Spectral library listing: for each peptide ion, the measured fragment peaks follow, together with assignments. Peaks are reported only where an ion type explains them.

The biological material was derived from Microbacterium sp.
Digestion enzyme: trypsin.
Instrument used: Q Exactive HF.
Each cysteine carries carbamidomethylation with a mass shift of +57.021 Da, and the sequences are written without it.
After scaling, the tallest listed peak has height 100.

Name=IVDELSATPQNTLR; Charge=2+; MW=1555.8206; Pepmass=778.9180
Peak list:
175.119,19 y1
185.165,60 a2
213.160,23 b2
215.104,5 int VD
243.133,6 int EL
245.077,34 int DE
328.187,22 b3
344.146,8 int VDE
358.162,25 int DEL
429.235,9 a4
457.228,28 b4
728.406,79 y6
829.455,45 y7
900.490,38 y8
987.523,100 y9
1100.608,29 y10
1229.644,7 y11
1344.672,38 y12
Confidence in the match: very high

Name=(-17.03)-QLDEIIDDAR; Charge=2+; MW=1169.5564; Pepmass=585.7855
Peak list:
84.045,18 a1
86.097,74 Imm-L/I
88.040,6 Imm-D
102.055,36 Imm-E
158.092,5 y1-NH3
175.119,22 y1
197.128,25 a2
225.123,23 b2
245.076,99 int DE
246.156,100 y2
312.156,6 a3
340.152,40 b3
361.184,32 y3
451.182,10 b4-H2O
469.195,34 b4
476.212,40 y4
589.294,95 y5
702.377,38 y6
831.419,7 y7
Confidence in the match: very high